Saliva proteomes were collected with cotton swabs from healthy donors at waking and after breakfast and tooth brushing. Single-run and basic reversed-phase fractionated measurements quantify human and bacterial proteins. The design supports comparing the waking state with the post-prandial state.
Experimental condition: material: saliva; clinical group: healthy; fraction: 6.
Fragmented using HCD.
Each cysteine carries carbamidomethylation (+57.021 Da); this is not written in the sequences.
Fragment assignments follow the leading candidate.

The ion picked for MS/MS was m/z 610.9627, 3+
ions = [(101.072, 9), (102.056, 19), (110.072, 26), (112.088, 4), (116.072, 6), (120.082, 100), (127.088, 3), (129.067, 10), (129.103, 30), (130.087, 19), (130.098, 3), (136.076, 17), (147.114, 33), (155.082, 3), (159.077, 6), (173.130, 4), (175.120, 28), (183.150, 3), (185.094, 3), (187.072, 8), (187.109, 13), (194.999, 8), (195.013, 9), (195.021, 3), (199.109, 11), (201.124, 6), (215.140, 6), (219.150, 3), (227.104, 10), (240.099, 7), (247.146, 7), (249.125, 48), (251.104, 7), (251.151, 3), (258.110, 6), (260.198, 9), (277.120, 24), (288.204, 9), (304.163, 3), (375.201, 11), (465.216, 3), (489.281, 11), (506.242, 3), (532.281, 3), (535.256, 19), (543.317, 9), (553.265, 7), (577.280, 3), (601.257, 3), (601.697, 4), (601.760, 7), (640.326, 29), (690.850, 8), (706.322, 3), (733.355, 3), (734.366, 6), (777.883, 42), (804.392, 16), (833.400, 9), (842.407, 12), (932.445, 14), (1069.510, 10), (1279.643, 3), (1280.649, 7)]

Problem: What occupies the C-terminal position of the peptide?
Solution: That is arginine (R).

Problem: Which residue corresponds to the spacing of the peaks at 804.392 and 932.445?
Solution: Gap 128.053: glutamine (Q), residue mass 128.059.

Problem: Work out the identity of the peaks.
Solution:
m/z 175.120: y1+ +R
m/z 489.281: y4+ +SQV
m/z 733.355: y6+ +ED
m/z 804.392: y7+ +A
m/z 932.445: y8+ +Q
m/z 1069.510: y9+ +H
m/z 535.256: y9++
m/z 1279.643: y11+ +PL
m/z 640.326: y11++
m/z 690.850: y12++ +T
m/z 734.366: y13++ +S
m/z 777.883: y14++ +S
m/z 842.407: y15++ +E
m/z 277.120: b2+ +FE
m/z 833.400: y15-H2O++
m/z 249.125: a2+
m/z 199.109: internal-TP
m/z 251.151: internal-LH
m/z 101.072: imm Q
m/z 102.056: imm E
m/z 110.072: imm H
m/z 112.088: imm R-NH3
m/z 120.082: imm F

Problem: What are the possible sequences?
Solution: FESSTPLHQAEDSQVR
Estimated confidence: 0.99
Close rivals: none